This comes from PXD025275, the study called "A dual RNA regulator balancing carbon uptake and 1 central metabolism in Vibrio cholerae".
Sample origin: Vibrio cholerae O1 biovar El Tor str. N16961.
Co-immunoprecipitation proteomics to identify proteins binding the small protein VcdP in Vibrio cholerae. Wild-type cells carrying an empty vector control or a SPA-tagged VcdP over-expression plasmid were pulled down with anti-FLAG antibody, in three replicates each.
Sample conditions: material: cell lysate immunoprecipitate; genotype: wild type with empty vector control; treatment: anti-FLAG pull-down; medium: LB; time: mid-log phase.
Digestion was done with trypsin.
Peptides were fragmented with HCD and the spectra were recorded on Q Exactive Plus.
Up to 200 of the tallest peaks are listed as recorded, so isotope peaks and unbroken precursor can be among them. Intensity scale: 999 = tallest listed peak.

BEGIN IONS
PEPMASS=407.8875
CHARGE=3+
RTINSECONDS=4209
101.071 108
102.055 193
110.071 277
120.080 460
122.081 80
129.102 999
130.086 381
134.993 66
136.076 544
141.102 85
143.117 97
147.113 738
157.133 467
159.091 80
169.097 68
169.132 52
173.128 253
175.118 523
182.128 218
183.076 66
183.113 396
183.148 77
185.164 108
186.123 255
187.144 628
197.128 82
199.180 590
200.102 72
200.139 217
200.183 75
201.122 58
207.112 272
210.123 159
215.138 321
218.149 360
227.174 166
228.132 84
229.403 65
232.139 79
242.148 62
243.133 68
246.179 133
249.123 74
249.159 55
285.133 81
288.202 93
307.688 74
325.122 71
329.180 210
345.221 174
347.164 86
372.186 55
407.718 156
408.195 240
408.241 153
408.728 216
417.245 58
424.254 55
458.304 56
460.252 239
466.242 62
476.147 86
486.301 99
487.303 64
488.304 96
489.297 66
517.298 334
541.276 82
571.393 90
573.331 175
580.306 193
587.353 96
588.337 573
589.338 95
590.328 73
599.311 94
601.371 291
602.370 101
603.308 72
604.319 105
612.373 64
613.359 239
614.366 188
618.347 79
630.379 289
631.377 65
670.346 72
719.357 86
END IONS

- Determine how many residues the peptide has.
  11 residues long.

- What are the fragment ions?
  y1 +K: 147.113
y2 +V: 246.179
y3++ +V: 173.128
y5 +SG: 489.297
y6 +E: 618.347
b2 +AQ: 200.102
b3 +F: 347.164
b5 +EK: 604.319
y1-H2O: 129.102
y1-NH3: 130.086
b2-NH3: 183.076
imm. Q: 101.071
imm. E: 102.055
imm. F: 120.080

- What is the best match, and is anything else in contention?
  AQFEKESGVVK (prob. 99%)

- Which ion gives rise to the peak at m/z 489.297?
  Peak at m/z 489.297, assigned y5: the last 5 residues (SGVVK), charge 1+.

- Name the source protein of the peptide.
  Peptidyl-prolyl cis-trans isomerase (VC_0354, Q9KV04), residues 136 to 146.